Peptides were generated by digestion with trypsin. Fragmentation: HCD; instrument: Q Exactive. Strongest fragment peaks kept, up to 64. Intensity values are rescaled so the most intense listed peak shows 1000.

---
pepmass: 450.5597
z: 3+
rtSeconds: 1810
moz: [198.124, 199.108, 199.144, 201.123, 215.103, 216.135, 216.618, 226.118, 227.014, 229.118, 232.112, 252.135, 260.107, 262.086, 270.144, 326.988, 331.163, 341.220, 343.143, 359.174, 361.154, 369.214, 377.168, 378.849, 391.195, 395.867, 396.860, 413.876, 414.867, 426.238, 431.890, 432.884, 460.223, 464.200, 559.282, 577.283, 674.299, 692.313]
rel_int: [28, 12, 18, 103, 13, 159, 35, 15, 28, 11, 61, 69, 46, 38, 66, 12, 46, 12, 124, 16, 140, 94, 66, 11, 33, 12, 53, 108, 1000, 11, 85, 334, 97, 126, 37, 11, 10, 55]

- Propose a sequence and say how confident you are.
  VTC[Carbamidomethyl]VVVDISKDD
Chance of being right: 0.99

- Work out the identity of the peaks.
  377.168 (y3) | 464.200 (y4) | 577.283 (y5) | 692.313 (y6) | 201.123 (b2) | 361.154 (b3) | 460.223 (b4) | 674.299 (y6-H2O) | 343.143 (b3-H2O) | 331.163 (int. SKD) | 359.174 (int. C[Carbamidomethyl]VV)

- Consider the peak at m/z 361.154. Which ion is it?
  mz=361.154; ion=b3; description=the first 3 residues (VTC), charge 1+

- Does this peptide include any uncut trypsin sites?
  The count is 1, after K10.